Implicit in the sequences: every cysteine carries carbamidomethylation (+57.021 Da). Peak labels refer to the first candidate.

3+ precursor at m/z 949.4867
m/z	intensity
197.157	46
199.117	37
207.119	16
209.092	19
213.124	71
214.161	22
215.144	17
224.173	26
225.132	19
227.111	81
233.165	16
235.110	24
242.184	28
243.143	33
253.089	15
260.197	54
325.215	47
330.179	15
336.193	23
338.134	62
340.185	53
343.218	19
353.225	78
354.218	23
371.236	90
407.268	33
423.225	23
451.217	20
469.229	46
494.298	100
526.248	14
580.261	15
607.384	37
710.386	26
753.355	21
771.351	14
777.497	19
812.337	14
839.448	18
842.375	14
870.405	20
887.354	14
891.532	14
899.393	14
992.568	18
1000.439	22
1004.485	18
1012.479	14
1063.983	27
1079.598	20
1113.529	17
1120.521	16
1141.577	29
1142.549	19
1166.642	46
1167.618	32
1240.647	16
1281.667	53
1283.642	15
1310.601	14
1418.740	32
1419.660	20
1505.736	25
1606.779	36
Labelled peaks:
b(2)-H2O: 224.173
int. SF: 235.110
b(2): 242.184
y(2): 260.197
int. IEP: 340.185
b(3)-H2O: 353.225
b(3): 371.236
y(3): 407.268
int. IEPE: 469.229
y(4): 494.298
int. PELEG: 526.248
y(5): 607.384
y(7): 777.497
b(7): 839.448
y(8): 891.532
y(9): 992.568
y(20)(2+): 1004.485
b(21)(2+): 1063.983
y(10): 1079.598
b(22)(2+): 1120.521
b(11): 1141.577
y(11): 1166.642
b(12): 1240.647
y(12): 1281.667
y(13): 1418.740
y(14): 1505.736
y(15): 1606.779
Putative IDs:
#1 KIEPELEGSSAVTSHDSSTNGLISFIK (firm, 99%)
PTMs: none
Elemental formula: C123H200N32O45
Monoisotopic mass: 2845.4345 Da
Bond coverage: 18 of 26
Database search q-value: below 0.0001
Source protein: Glucose-6-phosphate isomerase (Gpi, P06745)
Residues: 524-550
Measured neutral mass: 2845.438 Da

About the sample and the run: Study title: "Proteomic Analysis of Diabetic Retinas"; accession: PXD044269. Sample organism: Mus musculus. The sample: strain: C57BL/6J; material: retina; extract: global proteome (no glycan enrichment). Proteins were proteolysed with trypsin. Instrument = LTQ Orbitrap Velos.